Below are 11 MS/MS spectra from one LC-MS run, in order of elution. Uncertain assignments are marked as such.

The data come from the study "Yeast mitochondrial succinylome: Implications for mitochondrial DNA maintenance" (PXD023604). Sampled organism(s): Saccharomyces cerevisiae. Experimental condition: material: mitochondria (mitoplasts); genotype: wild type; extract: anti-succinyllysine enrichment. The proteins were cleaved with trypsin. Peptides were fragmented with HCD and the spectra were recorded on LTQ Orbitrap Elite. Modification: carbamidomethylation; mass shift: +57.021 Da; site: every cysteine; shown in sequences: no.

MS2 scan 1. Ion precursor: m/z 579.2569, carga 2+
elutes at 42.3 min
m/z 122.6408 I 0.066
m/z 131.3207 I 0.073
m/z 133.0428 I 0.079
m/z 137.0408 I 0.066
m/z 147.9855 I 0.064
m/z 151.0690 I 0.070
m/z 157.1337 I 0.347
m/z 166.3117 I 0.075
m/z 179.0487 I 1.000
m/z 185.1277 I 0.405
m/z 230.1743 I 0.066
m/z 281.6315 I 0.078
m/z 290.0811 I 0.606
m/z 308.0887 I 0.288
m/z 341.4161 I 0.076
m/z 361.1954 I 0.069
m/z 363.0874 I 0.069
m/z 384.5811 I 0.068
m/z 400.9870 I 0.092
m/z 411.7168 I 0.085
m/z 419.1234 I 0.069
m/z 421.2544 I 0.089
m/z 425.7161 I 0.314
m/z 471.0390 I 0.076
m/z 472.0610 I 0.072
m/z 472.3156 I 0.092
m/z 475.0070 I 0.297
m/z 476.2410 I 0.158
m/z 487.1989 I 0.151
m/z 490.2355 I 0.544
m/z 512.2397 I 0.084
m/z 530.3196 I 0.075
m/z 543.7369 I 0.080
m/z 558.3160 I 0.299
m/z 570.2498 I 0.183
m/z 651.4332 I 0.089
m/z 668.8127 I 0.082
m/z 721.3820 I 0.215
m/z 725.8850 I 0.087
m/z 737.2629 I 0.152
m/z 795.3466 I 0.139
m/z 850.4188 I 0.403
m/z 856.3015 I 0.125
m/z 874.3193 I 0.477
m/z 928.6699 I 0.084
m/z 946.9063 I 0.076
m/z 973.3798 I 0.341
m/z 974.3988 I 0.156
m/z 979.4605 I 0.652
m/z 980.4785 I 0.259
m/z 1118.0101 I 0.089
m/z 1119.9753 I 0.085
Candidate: ALVHHYEEC
Probability: 99%
Not ruled out: none found
Precursor error: +1.8 ppm
Bond coverage: 8 of 8
Peptide ends: one end was not made by the enzyme
Assignments: y1 at 179.0487 | b8 at 979.4605 | y2-H2O at 290.0811 | b8(2+) at 490.2355 | y6 at 874.3193 | b2 at 185.1277 | b7 at 850.4188 | a2 at 157.1337 | y7 at 973.3798 | b7(2+) at 425.7161 | b5 at 558.3160 | y2 at 308.0887 | b6 at 721.3820 | precursor-H2O(2+) at 570.2498 | y5 at 737.2629 | y7(2+) at 487.1989 | y6-H2O at 856.3015 | b4 at 421.2544 | y8(2+) at 543.7369 | imm(C(cam)) at 133.0428 | a5 at 530.3196 | y3-H2O at 419.1234 | b6(2+) at 361.1954

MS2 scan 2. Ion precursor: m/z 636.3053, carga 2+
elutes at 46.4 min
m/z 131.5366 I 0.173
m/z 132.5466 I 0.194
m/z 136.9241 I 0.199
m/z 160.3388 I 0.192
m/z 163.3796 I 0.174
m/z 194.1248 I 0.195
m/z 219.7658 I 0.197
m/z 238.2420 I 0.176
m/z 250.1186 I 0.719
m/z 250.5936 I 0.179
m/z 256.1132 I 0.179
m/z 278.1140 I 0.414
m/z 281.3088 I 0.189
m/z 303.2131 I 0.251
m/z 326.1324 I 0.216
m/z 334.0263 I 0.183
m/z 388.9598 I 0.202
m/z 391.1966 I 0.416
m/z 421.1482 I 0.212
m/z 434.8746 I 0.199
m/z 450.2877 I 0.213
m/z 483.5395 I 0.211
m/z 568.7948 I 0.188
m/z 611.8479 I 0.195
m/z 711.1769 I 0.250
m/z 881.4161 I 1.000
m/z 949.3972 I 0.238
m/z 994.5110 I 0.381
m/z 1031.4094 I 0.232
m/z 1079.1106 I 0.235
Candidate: NYIYENGDKR
Probability: 45%
Not ruled out: none found
Assignments: y7 at 881.4161 | a2 at 250.1186 | b3 at 391.1966 | b2 at 278.1140 | y8 at 994.5110 | y2 at 303.2131

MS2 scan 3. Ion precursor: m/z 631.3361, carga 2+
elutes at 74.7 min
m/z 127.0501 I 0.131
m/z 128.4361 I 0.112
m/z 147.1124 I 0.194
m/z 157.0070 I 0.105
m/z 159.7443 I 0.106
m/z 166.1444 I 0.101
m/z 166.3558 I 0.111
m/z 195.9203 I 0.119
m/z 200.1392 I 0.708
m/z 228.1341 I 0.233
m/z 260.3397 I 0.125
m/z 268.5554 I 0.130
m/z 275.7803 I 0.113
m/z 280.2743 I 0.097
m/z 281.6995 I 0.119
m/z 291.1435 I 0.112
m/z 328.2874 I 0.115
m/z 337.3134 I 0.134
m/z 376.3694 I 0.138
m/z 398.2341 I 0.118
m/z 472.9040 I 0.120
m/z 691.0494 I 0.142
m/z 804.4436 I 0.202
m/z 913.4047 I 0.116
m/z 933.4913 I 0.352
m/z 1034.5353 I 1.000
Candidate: NLTENTLTK(succ)K
Probability: 40%
Not ruled out: none found
Assignments: y8 at 1034.5353 | a2 at 200.1392 | y7 at 933.4913 | b2 at 228.1341 | y6 at 804.4436 | y1 at 147.1124

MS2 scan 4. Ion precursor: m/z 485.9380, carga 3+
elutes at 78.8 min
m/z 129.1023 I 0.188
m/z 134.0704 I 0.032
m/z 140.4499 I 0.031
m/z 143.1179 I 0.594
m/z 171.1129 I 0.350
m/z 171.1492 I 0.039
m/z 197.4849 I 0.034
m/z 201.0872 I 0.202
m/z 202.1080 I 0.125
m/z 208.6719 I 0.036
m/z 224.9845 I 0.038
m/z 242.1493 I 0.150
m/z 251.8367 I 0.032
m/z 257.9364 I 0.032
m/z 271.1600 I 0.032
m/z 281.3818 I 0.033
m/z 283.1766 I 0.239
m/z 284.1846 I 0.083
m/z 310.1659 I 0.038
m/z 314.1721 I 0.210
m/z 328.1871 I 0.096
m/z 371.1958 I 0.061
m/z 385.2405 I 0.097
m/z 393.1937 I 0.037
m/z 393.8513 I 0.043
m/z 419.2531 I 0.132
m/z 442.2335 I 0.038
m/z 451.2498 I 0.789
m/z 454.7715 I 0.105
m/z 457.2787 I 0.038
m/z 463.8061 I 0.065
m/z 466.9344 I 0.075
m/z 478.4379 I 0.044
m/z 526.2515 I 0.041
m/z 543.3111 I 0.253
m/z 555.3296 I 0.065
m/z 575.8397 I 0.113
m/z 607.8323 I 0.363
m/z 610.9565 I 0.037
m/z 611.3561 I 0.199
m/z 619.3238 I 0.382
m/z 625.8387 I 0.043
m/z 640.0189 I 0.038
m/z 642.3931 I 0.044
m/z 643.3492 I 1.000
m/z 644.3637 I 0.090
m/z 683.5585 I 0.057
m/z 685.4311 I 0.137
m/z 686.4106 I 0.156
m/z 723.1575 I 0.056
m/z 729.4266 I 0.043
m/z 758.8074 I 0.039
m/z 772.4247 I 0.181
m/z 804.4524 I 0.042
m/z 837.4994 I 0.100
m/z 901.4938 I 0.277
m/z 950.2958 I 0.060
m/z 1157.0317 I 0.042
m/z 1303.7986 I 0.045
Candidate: GLAELAPGKPVTM(ox)R
Probability: 90%
Not ruled out: none found
Precursor error: +0.4 ppm
Bond coverage: 6 of 13
Peptide ends: one end was not made by the enzyme
Assignments: y12(2+) at 643.3492 | y8(2+) at 451.2498 | a2 at 143.1179 | y5 at 619.3238 | y11(2+) at 607.8323 | b2 at 171.1129 | y8 at 901.4938 | y10(2+) at 543.3111 | internal PGK at 283.1766 | internal LAE at 314.1721 | internal AE at 201.0872 | y12-CH4SO(2+) at 611.3561 | b3 at 242.1493 | y8-CH4SO(2+) at 419.2531 | y8-CH4SO at 837.4994 | y13(3+) at 466.9344 | y5-CH4SO at 555.3296 | b4 at 371.1958 | y5(2+) at 310.1659

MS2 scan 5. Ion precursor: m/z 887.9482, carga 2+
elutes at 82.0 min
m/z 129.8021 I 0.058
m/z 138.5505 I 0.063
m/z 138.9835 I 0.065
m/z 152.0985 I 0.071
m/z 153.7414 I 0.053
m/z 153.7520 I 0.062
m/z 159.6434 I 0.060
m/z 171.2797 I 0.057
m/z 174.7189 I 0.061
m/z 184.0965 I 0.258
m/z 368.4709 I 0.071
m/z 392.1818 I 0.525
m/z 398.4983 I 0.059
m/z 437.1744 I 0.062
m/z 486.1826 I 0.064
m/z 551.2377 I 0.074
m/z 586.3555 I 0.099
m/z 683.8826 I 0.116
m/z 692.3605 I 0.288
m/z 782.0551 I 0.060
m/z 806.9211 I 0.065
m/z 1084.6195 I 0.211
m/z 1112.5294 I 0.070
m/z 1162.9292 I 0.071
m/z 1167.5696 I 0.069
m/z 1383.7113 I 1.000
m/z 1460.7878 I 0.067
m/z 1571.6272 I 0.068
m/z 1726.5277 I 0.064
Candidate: YK(succ)PSDPTTAQPQTLK
Probability: 40%
Not ruled out: none found
Assignments: y13 at 1383.7113 | b2 at 392.1818 | y13(2+) at 692.3605 | y5 at 586.3555

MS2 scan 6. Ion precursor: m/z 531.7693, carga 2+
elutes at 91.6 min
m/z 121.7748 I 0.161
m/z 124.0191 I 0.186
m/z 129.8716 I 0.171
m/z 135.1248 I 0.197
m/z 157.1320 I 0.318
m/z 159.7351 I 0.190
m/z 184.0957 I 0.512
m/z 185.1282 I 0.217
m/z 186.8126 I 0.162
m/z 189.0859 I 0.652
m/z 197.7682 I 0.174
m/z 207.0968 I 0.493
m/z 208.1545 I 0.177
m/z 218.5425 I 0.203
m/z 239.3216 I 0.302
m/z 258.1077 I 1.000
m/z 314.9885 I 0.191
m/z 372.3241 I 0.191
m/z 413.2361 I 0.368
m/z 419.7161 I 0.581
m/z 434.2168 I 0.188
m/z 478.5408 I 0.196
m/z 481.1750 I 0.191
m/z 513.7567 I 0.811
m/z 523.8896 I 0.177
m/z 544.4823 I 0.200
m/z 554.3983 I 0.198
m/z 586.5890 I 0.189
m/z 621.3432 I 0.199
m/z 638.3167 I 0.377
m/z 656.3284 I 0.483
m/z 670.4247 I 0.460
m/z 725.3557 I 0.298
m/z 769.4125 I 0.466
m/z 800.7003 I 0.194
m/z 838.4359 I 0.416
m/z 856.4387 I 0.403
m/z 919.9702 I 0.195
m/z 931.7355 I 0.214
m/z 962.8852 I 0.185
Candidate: ALK(succ)DAGLSTS
Probability: 90%
Not ruled out: none found
Precursor error: -0.0 ppm
Bond coverage: 5 of 9
Peptide ends: one end was not made by the enzyme
Assignments: y2-H2O at 189.0859 | b8-H2O(2+) at 419.7161 | y2 at 207.0968 | b6 at 656.3284 | b7 at 769.4125 | b8-H2O at 838.4359 | b8 at 856.4387 | b6-H2O at 638.3167 | b3 at 413.2361 | a2 at 157.1320 | b2 at 185.1282

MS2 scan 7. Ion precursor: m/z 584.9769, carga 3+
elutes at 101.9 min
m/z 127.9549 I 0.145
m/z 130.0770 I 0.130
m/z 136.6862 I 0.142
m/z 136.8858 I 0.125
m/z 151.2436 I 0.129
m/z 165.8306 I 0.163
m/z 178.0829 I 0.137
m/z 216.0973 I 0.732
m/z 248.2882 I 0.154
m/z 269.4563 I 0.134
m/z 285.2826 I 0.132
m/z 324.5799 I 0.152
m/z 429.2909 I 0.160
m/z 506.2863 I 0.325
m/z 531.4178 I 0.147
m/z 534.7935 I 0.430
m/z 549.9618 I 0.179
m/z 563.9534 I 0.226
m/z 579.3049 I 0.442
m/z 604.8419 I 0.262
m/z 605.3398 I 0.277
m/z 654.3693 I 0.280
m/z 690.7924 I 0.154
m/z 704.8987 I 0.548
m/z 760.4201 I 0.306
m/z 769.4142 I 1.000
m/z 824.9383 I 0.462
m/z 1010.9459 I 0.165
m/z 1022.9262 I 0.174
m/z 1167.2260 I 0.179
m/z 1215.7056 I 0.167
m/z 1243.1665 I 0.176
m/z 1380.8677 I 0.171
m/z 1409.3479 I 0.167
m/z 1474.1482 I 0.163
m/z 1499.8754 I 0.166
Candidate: SQETVAHVKDLIGQK(succ)
Probability: 40%
Not ruled out: none found
Assignments: y13(2+) at 769.4142 | b2 at 216.0973 | y12(2+) at 704.8987 | y14-NH3(2+) at 824.9383 | precursor-NH3(3+) at 579.3049 | y13-H2O(2+) at 760.4201 | y11(2+) at 654.3693 | y10(2+) M+1 at 605.3398 | y10(2+) at 604.8419

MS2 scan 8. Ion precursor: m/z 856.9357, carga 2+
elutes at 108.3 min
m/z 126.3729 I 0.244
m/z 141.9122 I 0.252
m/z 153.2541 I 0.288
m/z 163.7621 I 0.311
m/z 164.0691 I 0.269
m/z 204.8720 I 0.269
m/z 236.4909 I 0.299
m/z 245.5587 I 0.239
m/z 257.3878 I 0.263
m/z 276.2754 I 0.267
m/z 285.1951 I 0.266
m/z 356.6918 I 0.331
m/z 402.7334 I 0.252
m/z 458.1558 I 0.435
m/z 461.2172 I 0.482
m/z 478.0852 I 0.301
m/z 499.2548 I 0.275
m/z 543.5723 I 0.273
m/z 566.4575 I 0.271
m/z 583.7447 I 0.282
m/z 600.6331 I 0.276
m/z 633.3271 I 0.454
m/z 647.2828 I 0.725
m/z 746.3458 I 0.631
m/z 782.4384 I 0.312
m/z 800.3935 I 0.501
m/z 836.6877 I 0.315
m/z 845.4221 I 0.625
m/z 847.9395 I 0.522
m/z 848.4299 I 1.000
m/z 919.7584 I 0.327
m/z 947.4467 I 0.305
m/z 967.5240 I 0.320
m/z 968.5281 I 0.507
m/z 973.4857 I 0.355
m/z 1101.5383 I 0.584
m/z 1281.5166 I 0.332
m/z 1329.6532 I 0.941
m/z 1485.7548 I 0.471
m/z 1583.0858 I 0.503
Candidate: INGVK(succ)QQVVGEGTHF
Probability: 90%
Not ruled out: none found
Precursor error: +2.3 ppm
Bond coverage: 9 of 14
Peptide ends: one end was not made by the enzyme
Assignments: precursor-NH3(2+) at 848.4299 | y11 at 1329.6532 | y6 at 647.2828 | y7 at 746.3458 | y8 at 845.4221 | y10 at 1101.5383 | precursor-H2O(2+) at 847.9395 | y14(2+) at 800.3935 | y4 at 461.2172 | y13 at 1485.7548 | y9 at 973.4857 | b8 at 967.5240 | internal NGVK(succ) at 499.2548

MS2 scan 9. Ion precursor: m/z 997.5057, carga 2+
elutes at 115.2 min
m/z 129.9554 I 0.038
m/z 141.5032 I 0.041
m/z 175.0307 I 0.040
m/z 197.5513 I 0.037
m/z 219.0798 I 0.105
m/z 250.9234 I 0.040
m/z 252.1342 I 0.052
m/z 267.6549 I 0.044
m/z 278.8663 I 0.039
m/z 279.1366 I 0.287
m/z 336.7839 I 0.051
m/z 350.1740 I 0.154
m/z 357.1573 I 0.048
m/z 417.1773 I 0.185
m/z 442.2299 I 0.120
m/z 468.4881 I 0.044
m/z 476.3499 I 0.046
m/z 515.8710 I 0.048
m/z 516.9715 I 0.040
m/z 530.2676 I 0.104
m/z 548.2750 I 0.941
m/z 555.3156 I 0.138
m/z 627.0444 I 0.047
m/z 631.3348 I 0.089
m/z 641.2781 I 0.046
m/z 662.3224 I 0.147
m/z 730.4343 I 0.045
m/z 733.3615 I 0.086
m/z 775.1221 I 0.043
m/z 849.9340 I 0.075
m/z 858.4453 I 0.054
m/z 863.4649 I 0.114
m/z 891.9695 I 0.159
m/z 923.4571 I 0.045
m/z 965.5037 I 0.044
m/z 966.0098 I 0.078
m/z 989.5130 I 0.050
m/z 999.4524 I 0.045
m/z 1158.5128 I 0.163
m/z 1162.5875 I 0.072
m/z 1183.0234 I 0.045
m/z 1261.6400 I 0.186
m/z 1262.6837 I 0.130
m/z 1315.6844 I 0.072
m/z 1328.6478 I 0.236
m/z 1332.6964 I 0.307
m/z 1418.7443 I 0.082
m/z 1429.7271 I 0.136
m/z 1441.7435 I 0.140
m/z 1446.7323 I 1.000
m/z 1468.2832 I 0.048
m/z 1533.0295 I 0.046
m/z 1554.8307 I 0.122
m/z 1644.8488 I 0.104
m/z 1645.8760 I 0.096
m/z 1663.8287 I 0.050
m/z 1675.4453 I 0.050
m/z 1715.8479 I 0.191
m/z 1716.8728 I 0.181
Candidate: HVGLDIK(succ)GQNVANPTAM(ox)I
Probability: 40%
Not ruled out: none found
Assignments: b13 at 1446.7323 | y5 at 548.2750 | b12 at 1332.6964 | y2 at 279.1366 | b16 at 1715.8479 | b11 at 1261.6400 | y3 at 350.1740 | y6 at 662.3224 | b13-NH3 at 1429.7271 | b7 at 863.4649 | internal AM(ox) at 219.0798 | b15 at 1644.8488 | y5-H2O at 530.2676 | b11(2+) at 631.3348 | y7 at 733.3615 | a13 at 1418.7443 | precursor-CH4SO(2+) M+1 at 966.0098 | b16-NH3(2+) at 849.9340 | b12-NH3 at 1315.6844 | b10 at 1162.5875 | b16(2+) at 858.4453 | b17-NH3(2+) at 923.4571 | precursor-CH4SO(2+) at 965.5037

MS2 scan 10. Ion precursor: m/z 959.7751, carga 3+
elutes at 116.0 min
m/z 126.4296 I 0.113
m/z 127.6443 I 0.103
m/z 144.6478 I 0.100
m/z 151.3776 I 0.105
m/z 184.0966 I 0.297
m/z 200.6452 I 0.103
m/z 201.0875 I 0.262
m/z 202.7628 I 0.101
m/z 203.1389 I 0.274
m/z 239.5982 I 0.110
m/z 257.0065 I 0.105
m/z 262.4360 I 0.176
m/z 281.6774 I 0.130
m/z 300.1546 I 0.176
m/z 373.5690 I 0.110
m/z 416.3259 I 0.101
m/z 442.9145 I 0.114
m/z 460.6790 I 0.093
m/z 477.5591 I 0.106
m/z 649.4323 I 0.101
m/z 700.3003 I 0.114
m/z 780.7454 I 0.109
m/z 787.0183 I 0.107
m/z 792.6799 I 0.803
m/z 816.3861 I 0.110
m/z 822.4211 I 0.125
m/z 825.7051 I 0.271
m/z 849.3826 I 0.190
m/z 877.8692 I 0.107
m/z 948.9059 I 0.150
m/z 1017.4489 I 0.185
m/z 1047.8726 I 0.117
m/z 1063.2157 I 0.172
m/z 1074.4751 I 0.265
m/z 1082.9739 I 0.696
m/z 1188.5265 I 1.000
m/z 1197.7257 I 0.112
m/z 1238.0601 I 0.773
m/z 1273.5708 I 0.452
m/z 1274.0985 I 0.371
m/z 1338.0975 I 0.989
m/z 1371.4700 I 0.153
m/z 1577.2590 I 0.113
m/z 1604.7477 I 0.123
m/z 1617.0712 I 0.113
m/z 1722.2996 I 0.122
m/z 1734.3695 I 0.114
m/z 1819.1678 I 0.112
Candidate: TVEEDHPIPEDVHENYENK(succ)VAELA
Probability: 40%
Not ruled out: none found
Assignments: b19(2+) at 1188.5265 | b22(2+) at 1338.0975 | b20(2+) at 1238.0601 | b21(2+) at 1273.5708 | y2 at 203.1389 | b18(2+) at 1074.4751 | b17(2+) at 1017.4489

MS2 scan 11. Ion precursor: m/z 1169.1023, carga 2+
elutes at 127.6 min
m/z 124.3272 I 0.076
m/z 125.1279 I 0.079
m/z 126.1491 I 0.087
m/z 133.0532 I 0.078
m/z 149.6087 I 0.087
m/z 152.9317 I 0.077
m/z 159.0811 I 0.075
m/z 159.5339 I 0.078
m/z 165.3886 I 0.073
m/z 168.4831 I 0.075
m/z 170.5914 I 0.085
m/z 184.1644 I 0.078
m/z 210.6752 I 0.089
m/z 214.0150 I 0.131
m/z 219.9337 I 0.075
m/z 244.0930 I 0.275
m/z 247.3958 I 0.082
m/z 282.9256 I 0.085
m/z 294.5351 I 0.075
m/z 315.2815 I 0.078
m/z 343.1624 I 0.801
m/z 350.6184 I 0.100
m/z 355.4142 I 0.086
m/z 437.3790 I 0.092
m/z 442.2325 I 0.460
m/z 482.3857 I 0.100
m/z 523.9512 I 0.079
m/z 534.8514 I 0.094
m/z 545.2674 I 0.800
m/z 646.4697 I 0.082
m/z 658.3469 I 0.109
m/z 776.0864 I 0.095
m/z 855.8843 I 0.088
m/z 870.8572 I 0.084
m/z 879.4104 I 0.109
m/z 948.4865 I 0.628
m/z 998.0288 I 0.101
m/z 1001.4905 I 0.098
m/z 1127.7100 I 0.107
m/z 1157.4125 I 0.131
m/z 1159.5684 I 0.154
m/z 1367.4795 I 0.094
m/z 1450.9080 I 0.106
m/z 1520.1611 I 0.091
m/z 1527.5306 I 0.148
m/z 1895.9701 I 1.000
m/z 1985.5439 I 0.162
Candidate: NEVVPGDILQLEDGTVIPTDGR
Probability: 90%
Not ruled out: none found
Precursor error: +1.7 ppm
Bond coverage: 6 of 21
Peptide ends: one end was not made by the enzyme
Assignments: y18 at 1895.9701 | b3 at 343.1624 | y5 at 545.2674 | y18(2+) at 948.4865 | b4 at 442.2325 | b2 at 244.0930 | y11 at 1159.5684 | y6 at 658.3469 | y19(2+) at 998.0288